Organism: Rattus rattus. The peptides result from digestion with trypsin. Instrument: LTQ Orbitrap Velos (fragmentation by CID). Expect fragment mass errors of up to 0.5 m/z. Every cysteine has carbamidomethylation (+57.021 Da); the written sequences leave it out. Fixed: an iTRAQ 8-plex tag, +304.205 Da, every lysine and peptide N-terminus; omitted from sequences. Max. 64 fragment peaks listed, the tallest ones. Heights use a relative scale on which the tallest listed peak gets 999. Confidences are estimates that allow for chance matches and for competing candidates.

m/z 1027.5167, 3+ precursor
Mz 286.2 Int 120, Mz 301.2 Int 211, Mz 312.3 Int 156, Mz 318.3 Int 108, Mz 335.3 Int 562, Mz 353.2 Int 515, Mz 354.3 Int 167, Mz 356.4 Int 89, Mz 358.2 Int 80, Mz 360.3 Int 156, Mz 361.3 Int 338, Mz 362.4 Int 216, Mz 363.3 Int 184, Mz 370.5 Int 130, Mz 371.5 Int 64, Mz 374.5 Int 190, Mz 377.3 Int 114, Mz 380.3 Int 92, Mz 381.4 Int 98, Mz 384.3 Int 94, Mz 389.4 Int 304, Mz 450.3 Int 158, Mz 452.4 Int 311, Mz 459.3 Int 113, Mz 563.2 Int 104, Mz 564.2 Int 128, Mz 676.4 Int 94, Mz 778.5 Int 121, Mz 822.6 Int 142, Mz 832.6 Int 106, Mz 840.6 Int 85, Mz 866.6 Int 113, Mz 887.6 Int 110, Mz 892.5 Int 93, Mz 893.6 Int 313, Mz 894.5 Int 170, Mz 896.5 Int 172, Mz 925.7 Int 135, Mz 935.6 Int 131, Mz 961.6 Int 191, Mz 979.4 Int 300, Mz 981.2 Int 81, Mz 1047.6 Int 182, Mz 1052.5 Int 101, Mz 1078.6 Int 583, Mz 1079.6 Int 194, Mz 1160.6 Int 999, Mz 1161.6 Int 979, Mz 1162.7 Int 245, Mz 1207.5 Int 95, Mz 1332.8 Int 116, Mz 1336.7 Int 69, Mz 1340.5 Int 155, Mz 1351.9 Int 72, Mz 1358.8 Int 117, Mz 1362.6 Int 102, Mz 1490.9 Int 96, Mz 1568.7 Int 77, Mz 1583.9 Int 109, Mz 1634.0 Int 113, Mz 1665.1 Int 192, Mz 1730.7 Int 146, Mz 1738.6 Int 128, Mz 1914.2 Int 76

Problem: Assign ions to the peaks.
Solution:
  335.3 y2
  389.4 y6^2+
  450.3 y3
  452.4 b1
  563.2 y4
  676.4 y5
  822.6 b5
  832.6 y15-H2O^2+
  892.5 y7
  893.6 b6
  979.4 y8
  1047.6 b8
  1078.6 y9
  1079.6 y9 isotope
  1160.6 b9
  1332.8 y12-H2O
  1568.7 y14
  1583.9 b14

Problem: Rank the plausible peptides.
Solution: M(+15.99)PGTDAPGIPAALAFGSQVSDTLLDCR
Reliability: 0.99

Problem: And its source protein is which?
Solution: Dynactin subunit 1 (Dctn1, P28023, Rattus norvegicus), residues 804 to 830; number of other genes with the same peptide: 1.